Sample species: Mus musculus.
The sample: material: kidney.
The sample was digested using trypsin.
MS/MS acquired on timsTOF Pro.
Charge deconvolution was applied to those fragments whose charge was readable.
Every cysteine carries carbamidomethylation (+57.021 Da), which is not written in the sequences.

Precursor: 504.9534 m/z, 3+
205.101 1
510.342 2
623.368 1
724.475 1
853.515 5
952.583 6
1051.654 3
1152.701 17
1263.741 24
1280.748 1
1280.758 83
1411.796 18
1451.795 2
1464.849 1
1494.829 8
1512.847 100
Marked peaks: 510.342 -> y4; 724.475 -> y5; 853.515 -> y6; 952.583 -> y7; 1051.654 -> y8; 1152.701 -> y9; 1280.758 -> y10; 1411.796 -> y11; 1263.741 -> y10-NH3; 205.101 -> a2; 1512.847 -> precursor
Candidates: {"TMQTVVEK[hydroxyisobutyryl]LLHK": "90%"}
PTMs: hydroxyisobutyrylation on K8; Elemental formula: C67H117N17O20S; Calculated mass: 1511.8381 Da; Bonds covered: 8 of 11; Precursor neutral mass: 1511.838 Da